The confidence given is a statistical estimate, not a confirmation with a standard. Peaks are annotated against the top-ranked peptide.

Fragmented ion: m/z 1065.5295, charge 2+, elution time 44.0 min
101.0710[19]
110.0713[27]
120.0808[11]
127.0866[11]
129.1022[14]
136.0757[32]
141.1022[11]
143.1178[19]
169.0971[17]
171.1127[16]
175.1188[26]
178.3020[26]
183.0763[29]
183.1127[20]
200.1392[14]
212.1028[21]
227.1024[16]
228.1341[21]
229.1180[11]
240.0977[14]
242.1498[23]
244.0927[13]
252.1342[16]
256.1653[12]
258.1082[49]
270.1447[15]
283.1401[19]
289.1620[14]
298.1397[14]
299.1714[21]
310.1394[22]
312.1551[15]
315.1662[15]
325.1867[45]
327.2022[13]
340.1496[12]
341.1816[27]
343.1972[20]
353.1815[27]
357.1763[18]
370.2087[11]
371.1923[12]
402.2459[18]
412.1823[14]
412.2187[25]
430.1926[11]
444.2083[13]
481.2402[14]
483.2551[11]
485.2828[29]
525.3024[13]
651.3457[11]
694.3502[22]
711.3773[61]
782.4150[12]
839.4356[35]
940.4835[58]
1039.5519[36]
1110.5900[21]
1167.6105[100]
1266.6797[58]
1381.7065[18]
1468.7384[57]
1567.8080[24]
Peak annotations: y13-CH4SO = 1167.6105, y7-CH4SO = 711.3773, y14-CH4SO = 1266.6797, y10-CH4SO = 940.4835, y16-CH4SO = 1468.7384, b3 = 258.1082, y11-CH4SO = 1039.5519, y9-CH4SO = 839.4356, b2-H2O = 183.0763, y5-CH4SO = 485.2828, b4-H2O = 353.1815, y1 = 175.1188, y17-CH4SO = 1567.8080, y12-CH4SO = 1110.5900, a4 = 343.1972, imm Q = 101.0710, y4 = 402.2459, y15-CH4SO = 1381.7065, y3 = 289.1620, b5-H2O = 481.2402, b3-H2O = 240.0977, b4 = 371.1923, y8-CH4SO = 782.4150
Candidate sequences:
  EAGLQVSDVGAVTGAPEM[+15.9949]LGGR (uncertain)

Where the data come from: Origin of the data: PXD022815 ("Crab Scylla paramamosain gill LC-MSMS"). The sample was sourced from Scylla paramamosain. Peptides were produced with trypsin as the protease. MS instrument: Orbitrap Fusion Lumos | fragmentation: HCD.